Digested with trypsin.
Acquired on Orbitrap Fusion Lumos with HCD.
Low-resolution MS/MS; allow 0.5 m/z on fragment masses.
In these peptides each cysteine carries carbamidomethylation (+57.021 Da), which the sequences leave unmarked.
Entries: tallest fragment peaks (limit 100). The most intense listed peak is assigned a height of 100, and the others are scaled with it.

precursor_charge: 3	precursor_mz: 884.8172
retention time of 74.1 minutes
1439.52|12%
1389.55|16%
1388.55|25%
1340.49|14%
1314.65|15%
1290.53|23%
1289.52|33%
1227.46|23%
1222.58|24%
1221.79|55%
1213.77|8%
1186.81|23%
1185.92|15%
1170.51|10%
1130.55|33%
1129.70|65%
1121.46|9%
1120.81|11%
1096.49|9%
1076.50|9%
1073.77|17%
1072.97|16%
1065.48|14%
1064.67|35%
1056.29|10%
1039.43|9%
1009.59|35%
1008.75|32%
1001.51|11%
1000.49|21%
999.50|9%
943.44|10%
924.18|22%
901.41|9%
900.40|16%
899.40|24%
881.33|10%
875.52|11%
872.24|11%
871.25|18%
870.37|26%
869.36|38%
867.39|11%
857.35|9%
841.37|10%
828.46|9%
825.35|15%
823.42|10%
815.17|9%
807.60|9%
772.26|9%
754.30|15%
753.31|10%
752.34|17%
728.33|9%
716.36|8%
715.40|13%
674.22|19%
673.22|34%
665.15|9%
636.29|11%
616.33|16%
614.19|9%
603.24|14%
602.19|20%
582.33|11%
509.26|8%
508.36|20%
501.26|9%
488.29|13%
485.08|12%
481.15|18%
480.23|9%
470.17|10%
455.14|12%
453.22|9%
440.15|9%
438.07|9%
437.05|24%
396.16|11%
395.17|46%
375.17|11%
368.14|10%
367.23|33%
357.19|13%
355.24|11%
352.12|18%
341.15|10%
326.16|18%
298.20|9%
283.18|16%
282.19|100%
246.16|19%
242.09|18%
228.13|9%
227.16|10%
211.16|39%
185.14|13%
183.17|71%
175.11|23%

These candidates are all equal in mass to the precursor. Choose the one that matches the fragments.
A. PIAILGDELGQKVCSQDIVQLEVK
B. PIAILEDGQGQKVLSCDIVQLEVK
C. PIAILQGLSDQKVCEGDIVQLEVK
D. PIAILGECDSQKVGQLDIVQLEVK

C fits best. Matched b and y ions per candidate: 15 for A, 17 for B, 23 for C and 18 for D.

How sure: 0.99
Peak labels:
  183.17 a2
  211.16 b2
  246.16 y2
  282.19 b3
  357.19 y3-H2O
  375.17 y3
  395.17 b4
  396.16 b4 isotope
  488.29 y4
  508.36 b5
  509.26 b5 isotope
  616.33 y5
  636.29 b6
  673.22 y18+++
  715.40 y6
  828.46 y7
  875.52 b9-H2O
  924.18 y16++
  943.44 y8
  1000.49 y9
  1001.51 y9 isotope
  1008.75 y18++ or b10
  1072.97 y19++
  1129.70 y10 or y20++
  1221.79 y22++
  1289.52 y11
  1290.53 y11 isotope
  1388.55 y12
  1389.55 y12 isotope